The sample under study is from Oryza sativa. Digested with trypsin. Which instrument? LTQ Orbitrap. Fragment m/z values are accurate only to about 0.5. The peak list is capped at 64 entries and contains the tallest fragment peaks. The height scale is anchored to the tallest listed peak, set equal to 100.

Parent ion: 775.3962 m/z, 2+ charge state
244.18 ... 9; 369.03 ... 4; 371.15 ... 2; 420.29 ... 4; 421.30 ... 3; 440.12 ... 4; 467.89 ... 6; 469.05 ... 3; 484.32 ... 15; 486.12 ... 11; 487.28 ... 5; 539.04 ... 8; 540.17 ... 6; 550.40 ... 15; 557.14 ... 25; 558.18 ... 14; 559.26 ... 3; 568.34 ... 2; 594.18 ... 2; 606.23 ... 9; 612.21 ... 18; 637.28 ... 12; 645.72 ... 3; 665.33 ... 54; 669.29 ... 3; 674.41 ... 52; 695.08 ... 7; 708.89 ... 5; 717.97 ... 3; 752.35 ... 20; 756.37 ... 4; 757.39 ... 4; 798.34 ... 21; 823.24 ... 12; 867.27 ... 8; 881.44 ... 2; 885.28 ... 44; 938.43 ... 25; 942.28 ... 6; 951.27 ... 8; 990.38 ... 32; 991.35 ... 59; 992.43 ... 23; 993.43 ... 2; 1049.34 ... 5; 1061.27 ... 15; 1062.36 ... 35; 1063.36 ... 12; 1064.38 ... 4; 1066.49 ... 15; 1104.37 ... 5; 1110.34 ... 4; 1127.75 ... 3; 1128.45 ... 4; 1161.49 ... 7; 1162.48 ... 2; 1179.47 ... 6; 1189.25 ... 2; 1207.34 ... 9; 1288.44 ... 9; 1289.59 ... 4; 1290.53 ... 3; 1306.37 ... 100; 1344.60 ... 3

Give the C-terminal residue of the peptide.
Proline, P.

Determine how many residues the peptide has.
It has 15 residues.

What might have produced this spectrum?
SDPALQGESPPQVKP [high]

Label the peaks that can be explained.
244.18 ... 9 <y2>; 369.03 ... 4 <?>; 371.15 ... 2 <b4>; 420.29 ... 4 <?>; 421.30 ... 3 <?>; 440.12 ... 4 <?>; 467.89 ... 6 <?>; 469.05 ... 3 <?>; 484.32 ... 15 <b5>; 486.12 ... 11 <?>; 487.28 ... 5 <?>; 539.04 ... 8 <?>; 540.17 ... 6 <?>; 550.40 ... 15 <y5-H2O>; 557.14 ... 25 <?>; 558.18 ... 14 <?>; 559.26 ... 3 <?>; 568.34 ... 2 <y5>; 594.18 ... 2 <b6-H2O>; 606.23 ... 9 <?>; 612.21 ... 18 <b6>; 637.28 ... 12 <?>; 645.72 ... 3 <?>; 665.33 ... 54 <y6>; 669.29 ... 3 <b7>; 674.41 ... 52 <y13^2>; 695.08 ... 7 <?>; 708.89 ... 5 <?>; 717.97 ... 3 <?>; 752.35 ... 20 <y7>; 756.37 ... 4 <?>; 757.39 ... 4 <?>; 798.34 ... 21 <b8>; 823.24 ... 12 <?>; 867.27 ... 8 <b9-H2O>; 881.44 ... 2 <y8>; 885.28 ... 44 <b9>; 938.43 ... 25 <y9>; 942.28 ... 6 <?>; 951.27 ... 8 <?>; 990.38 ... 32 <?>; 991.35 ... 59 <?>; 992.43 ... 23 <?>; 993.43 ... 2 <?>; 1049.34 ... 5 <?>; 1061.27 ... 15 <?>; 1062.36 ... 35 <b11-NH3>; 1063.36 ... 12 <b11-NH3 M+1>; 1064.38 ... 4 <?>; 1066.49 ... 15 <y10>; 1104.37 ... 5 <?>; 1110.34 ... 4 <?>; 1127.75 ... 3 <?>; 1128.45 ... 4 <?>; 1161.49 ... 7 <y11-H2O>; 1162.48 ... 2 <?>; 1179.47 ... 6 <?>; 1189.25 ... 2 <?>; 1207.34 ... 9 <?>; 1288.44 ... 9 <b13-H2O>; 1289.59 ... 4 <?>; 1290.53 ... 3 <?>; 1306.37 ... 100 <b13>; 1344.60 ... 3 <?>

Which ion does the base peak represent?
The peak at m/z 1306.37 belongs to b13, i.e. the first 13 residues (SDPALQGESPPQV), charge 1+.

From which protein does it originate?
ETC complex I subunit conserved region family protein, expressed (LOC_Os03g19890, Q10MD5), residues 159 to 173.

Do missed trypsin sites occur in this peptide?
Zero.